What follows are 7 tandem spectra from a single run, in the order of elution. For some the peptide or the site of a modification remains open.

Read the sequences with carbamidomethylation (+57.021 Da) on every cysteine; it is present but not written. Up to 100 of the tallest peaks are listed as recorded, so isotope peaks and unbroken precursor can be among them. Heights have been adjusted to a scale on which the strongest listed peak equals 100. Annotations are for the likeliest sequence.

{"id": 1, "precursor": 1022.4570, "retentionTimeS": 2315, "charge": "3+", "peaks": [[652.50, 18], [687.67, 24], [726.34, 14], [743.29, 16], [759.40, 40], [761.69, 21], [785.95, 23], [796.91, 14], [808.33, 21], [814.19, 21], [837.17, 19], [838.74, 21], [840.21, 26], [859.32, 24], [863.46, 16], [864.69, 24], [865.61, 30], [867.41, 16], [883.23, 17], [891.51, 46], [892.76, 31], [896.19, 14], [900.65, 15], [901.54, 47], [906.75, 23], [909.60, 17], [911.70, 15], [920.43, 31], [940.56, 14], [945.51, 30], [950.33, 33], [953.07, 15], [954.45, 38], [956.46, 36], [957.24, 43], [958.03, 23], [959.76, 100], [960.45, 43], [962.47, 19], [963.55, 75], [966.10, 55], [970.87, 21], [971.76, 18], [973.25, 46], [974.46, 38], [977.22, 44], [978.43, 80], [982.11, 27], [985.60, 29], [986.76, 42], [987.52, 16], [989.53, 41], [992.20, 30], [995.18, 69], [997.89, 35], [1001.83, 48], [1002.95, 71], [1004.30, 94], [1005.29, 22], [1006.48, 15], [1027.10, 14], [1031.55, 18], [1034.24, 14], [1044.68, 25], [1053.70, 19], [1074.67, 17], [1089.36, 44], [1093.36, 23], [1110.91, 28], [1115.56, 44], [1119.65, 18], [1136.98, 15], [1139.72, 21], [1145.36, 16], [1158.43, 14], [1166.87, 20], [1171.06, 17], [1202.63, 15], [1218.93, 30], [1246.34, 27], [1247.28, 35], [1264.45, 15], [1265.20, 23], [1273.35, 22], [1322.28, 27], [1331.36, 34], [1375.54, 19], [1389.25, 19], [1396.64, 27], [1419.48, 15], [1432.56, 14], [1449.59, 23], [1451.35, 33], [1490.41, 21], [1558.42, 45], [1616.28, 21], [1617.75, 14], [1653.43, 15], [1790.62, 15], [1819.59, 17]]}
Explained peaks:
960.45 → y9
1031.55 → y10
1375.54 → y13
901.54 → y18²⁺
1115.56 → y22²⁺
1264.45 → b11
1449.59 → b13
1053.70 → b20²⁺
1089.36 → b21²⁺
1331.36 → b26²⁺
1432.56 → b13-NH3
1044.68 → b20-H2O²⁺
Peptide: ETPWHGQGQDQGQGPSQESAAEQ[Deamidated]GAVEKQ [0.15]; alternatively ETPWHGQGQDQGQGPSQESAAEQGAVEKQ[Deamidated] [0.10]; alternatively ETPWHGQGQDQGQGPSQESAAEQGAVEKQ picked at isotope +1 [0.10]; alternatively another sequence or form [0.65]

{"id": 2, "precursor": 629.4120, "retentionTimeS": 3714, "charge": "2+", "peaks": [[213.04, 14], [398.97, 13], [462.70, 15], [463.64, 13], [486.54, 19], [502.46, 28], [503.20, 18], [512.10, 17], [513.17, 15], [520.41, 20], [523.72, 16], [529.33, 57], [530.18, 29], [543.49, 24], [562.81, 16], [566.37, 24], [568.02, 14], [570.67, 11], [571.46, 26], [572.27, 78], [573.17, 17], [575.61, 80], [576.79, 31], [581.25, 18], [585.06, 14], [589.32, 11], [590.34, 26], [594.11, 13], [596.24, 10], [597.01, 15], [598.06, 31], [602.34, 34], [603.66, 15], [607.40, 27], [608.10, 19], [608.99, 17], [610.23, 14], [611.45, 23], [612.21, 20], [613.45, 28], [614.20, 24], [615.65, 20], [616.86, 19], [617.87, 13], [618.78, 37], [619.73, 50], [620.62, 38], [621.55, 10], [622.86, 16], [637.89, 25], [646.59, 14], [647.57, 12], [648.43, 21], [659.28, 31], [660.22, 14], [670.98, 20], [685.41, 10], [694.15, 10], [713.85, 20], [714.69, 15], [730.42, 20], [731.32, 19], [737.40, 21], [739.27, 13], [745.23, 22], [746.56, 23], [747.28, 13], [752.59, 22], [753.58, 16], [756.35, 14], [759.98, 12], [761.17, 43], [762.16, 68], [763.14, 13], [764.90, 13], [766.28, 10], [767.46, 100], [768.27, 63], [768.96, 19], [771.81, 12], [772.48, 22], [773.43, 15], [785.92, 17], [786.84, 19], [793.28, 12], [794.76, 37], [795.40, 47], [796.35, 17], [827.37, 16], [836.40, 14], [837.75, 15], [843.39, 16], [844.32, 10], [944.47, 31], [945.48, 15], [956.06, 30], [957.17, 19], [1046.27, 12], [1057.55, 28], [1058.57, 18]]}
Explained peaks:
602.34 → y5
659.28 → y6
772.48 → y7
843.39 → y8
944.47 → y9
1057.55 → y10
529.33 → y10²⁺
581.25 → b6-H2O
739.27 → b8-H2O
660.22 → y6+i
844.32 → y8+i
945.48 → y9+i
1058.57 → y10+i
Peptide: TVLTALGTILKK [0.35]; alternatively another sequence or form [0.65]

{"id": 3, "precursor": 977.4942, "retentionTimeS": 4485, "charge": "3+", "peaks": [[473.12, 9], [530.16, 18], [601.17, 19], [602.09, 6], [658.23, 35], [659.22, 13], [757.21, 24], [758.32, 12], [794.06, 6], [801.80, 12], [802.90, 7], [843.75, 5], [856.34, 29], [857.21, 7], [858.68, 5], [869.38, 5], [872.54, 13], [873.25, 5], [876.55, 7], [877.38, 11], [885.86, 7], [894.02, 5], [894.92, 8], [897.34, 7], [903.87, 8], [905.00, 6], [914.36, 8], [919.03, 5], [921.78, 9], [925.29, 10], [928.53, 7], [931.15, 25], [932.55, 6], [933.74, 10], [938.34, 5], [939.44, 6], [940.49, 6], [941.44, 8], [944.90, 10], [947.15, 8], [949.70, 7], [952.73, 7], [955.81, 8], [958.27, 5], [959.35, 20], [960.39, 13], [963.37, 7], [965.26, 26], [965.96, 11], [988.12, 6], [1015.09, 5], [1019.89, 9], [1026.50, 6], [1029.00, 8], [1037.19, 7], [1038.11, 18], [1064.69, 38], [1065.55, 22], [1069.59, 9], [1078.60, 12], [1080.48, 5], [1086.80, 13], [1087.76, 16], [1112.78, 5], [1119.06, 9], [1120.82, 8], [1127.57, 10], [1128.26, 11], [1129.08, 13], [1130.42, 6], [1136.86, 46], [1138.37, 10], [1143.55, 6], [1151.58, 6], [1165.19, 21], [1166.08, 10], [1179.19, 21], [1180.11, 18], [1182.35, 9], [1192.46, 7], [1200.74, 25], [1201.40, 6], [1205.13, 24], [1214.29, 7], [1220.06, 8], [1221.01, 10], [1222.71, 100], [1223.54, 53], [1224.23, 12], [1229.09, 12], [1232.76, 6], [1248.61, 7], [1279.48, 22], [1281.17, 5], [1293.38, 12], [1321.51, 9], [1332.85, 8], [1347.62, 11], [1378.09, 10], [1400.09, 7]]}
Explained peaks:
473.12 → y5
530.16 → y6
601.17 → y7
658.23 → y8
856.34 → y10
1026.50 → y12
1064.69 → y21²⁺
1179.19 → y23²⁺
1222.71 → y24²⁺
1279.48 → y25²⁺
965.26 → b9
894.92 → b16²⁺
1086.80 → b20²⁺
1136.86 → b21²⁺
1165.19 → b22²⁺
1200.74 → b23²⁺
1229.09 → b24²⁺
1321.51 → b27²⁺
1378.09 → b28²⁺
1127.57 → b21-H2O²⁺
1220.06 → b24-H2O²⁺
757.21 → y9 or b14²⁺
602.09 → y7+i
659.22 → y8+i
857.21 → y10+i
Peptide: VSDAISTQYPVVDHEFDAVVVGAGGAGLR picked at isotope +1 [0.90]
Calculated monoisotopic mass: 2928.4618 Da

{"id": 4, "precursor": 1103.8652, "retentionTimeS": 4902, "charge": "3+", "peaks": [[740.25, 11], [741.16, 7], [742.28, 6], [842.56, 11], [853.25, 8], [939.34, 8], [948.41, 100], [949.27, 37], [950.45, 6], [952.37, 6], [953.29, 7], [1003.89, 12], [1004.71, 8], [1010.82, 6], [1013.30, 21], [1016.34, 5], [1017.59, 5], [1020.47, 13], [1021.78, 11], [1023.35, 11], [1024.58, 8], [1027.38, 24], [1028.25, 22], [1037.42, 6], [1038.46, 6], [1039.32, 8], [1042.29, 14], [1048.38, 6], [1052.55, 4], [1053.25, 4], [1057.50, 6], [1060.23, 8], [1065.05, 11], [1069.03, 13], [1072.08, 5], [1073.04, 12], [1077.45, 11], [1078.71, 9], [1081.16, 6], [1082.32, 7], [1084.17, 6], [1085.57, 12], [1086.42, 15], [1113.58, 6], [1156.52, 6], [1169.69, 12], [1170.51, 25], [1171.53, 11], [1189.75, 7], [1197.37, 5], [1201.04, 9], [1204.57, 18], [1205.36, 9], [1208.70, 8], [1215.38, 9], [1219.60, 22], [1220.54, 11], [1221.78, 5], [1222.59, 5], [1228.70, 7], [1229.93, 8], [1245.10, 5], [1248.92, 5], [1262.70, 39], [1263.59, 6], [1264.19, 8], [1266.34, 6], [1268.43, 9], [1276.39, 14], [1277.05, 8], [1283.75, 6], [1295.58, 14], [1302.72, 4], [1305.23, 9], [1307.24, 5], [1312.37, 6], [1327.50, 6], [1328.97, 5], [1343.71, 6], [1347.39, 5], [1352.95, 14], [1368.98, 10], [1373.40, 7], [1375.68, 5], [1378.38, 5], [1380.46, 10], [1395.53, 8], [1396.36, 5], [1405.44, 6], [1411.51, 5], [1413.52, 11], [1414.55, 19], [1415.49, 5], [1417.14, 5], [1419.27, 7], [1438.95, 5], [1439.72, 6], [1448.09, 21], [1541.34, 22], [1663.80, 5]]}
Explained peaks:
1343.71 → y12
948.41 → y17²⁺
1170.51 → y20²⁺
1219.60 → y21²⁺
1276.39 → y22²⁺
1368.98 → y24²⁺
1419.27 → y25²⁺
1448.09 → y26²⁺
1413.52 → b12
740.25 → b7-H2O
842.56 → y7 or y15-H2O²⁺
741.16 → b7-H2O+i
Peptide: EVWGTNALVEWQPPKDDGN[Deamidated]SEITGYFVQK picked at isotope +1 [0.70]; alternatively EVWGTNALVEWQ[Deamidated]PPKDDGN[Deamidated]SEITGYFVQK [0.10]; alternatively another sequence or form [0.20]

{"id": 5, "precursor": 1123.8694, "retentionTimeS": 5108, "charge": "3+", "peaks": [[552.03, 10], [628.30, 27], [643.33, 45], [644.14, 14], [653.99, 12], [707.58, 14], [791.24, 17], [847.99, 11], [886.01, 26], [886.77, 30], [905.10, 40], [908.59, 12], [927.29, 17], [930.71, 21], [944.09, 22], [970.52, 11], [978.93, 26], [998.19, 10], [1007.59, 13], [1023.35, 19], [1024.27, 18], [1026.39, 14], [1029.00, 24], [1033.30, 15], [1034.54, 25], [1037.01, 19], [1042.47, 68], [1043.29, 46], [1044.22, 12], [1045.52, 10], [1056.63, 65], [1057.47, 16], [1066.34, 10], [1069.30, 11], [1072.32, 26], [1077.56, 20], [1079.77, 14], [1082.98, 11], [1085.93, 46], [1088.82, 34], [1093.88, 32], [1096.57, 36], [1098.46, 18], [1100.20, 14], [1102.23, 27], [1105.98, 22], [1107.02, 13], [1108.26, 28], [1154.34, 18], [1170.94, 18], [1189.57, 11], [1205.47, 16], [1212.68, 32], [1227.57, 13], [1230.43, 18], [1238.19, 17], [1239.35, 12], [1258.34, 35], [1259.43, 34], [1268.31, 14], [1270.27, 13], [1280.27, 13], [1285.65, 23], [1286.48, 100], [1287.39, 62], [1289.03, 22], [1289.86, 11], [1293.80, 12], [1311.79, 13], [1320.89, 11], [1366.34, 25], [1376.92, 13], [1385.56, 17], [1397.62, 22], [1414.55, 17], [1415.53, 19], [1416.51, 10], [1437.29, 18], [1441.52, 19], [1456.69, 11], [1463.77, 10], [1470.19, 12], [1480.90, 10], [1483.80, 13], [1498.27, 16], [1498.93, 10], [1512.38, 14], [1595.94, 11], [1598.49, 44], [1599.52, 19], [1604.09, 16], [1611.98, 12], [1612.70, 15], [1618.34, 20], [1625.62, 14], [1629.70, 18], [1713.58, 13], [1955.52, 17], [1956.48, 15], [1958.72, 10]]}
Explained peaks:
1102.23 → y10
1189.57 → y11
1286.48 → y12
1414.55 → y13
886.77 → y16²⁺
1056.63 → y19²⁺
998.19 → b8
1258.34 → b10
1598.49 → b13
905.10 → b15²⁺
1042.47 → b17²⁺
1397.62 → b24-H2O²⁺ or y13-NH3
1611.98 → b28²⁺ or y28²⁺
1259.43 → b10+i
1287.39 → y12+i
1599.52 → b13+i
Peptide: FILDGWHEMEPENPLFQPSPSMN[Deamidated]NLVAQK [0.35]; alternatively FILDGWHEMEPENPLFQPSPSMNN[Deamidated]LVAQK [0.35]; alternatively FILDGWHEMEPENPLFQPSPSMNNLVAQ[Deamidated]K [0.25]

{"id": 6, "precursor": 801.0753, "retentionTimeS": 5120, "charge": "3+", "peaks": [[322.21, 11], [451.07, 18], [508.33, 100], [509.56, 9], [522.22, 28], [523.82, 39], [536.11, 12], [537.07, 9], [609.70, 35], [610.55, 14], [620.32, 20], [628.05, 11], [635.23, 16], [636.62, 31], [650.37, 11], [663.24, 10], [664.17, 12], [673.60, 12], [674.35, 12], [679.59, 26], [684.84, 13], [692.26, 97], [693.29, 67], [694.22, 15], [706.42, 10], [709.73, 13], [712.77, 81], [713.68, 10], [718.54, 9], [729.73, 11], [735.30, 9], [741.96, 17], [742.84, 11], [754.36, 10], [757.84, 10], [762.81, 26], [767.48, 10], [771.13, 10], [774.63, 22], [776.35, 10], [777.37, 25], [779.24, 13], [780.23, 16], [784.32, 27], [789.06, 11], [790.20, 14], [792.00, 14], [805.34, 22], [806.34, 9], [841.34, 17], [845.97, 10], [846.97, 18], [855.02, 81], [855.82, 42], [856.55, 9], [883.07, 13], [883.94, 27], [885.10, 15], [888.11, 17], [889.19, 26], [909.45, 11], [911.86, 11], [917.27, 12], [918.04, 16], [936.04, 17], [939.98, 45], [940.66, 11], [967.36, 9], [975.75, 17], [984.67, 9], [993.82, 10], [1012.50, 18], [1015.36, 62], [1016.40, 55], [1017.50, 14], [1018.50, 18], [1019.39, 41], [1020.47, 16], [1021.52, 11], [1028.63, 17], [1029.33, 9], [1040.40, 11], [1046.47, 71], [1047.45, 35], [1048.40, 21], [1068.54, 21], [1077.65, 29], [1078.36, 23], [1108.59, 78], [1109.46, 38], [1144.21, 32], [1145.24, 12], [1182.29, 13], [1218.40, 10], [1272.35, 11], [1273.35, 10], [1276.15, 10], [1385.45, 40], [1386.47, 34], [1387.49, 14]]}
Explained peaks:
322.21 → y2
451.07 → y3
522.22 → y4
635.23 → y5
692.26 → y6
805.34 → y7
1015.36 → y9
508.33 → y9²⁺
779.24 → y13²⁺
1108.59 → y19²⁺
1144.21 → y20²⁺
1272.35 → b11
636.62 → b11²⁺
1385.45 → b12
741.96 → b13²⁺
855.02 → b15²⁺
939.98 → b17²⁺
975.75 → b18²⁺
806.34 → y7+i
1273.35 → b11+i
1386.47 → b12+i
Peptide: IAN[Deamidated]DNSLNHEYLPILGLAEFR picked at isotope +1 [0.45]; alternatively IANDN[Deamidated]SLNHEYLPILGLAEFR picked at isotope +1 [0.45]

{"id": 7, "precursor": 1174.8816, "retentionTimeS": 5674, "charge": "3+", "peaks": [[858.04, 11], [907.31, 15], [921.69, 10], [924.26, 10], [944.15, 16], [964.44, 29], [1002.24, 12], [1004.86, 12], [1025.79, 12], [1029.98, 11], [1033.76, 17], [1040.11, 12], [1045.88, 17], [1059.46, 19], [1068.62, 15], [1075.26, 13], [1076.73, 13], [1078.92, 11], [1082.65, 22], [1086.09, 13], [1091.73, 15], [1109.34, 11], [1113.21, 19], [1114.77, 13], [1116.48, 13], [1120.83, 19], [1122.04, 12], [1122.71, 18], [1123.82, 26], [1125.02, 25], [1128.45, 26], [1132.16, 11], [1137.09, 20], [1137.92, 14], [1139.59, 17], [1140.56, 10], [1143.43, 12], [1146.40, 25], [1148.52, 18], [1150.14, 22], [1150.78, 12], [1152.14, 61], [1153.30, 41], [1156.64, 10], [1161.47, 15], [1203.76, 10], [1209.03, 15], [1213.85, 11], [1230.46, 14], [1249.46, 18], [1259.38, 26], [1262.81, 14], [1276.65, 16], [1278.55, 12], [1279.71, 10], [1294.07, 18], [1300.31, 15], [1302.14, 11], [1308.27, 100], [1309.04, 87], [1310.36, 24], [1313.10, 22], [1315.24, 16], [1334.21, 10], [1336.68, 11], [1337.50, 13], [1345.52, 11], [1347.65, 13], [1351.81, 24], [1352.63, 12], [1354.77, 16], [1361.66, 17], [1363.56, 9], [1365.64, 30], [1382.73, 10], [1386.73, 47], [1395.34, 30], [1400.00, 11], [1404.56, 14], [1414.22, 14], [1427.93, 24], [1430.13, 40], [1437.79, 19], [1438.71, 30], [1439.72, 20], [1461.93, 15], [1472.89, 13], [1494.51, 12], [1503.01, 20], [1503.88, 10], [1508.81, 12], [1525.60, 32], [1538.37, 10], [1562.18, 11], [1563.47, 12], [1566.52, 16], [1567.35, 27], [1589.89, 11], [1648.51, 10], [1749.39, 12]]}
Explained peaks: no ion series assigned
Peptide: no reliable match

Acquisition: Proteins were subjected to digestion with trypsin. Precursor fragmentation: CID. The fragment scans are low resolution (about ±0.5 m/z).